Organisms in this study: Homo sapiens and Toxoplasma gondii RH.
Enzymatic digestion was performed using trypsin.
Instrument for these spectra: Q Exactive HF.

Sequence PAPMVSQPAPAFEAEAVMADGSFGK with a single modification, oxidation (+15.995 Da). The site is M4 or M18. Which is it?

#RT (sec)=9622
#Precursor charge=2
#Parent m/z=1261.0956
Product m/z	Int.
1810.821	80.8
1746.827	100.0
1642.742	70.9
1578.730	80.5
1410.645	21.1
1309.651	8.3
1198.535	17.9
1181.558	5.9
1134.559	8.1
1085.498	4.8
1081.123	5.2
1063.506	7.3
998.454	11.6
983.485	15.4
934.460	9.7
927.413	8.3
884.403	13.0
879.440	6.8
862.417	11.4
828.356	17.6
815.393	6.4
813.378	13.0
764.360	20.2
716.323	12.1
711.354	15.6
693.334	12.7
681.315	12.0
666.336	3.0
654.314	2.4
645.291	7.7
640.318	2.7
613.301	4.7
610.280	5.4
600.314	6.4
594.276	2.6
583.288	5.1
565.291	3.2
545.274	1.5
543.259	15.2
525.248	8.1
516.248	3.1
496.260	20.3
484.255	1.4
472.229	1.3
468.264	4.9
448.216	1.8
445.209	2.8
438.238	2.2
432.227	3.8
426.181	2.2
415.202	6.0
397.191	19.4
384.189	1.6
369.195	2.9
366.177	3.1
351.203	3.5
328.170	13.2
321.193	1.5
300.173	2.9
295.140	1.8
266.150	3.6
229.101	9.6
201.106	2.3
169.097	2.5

Modification at M18 explains b5 at 496.260, y16 at 1642.742 and y18 at 1810.821; modification at M4 does not. It is on M18, making the peptide PAPMVSQPAPAFEAEAVM(ox)ADGSFGK.

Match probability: 99%
Peak identities: 1746.827 [y18-CH4SO] | 1810.821 [y18] | 1642.742 [y16] | 496.260 [b5] | 764.360 [y8-CH4SO] | 397.191 [b4] | 1198.535 [y12] | 828.356 [y8] | 711.354 [b7] | 543.259 [int(PMVSQ)] | 328.170 [int(PMV)] | 693.334 [b7-H2O] | 681.315 [y7] | 998.454 [y10] | 862.417 [b9-NH3] | 934.460 [y10-CH4SO] | 229.101 [int(PM)] | 927.413 [y9] | 645.291 [int(PAFEAE)] | 1063.506 [y11-CH4SO] | 879.440 [b9] | 415.202 [int(PMVS)] | 610.280 [y6] | 583.288 [b6] | 468.264 [a5] | 613.301 [int(PAPAFE)] | 266.150 [b3] | 351.203 [y3] | 565.291 [b6-H2O] | 516.248 [int(PAFEA)] | 369.195 [a4] | 445.209 [int(PAFE)] | 169.097 [b2] | 201.106 [int(PM-CO)] | 438.238 [y4] | 384.189 [int(SQPA)] | 484.255 [int(PAPAF)]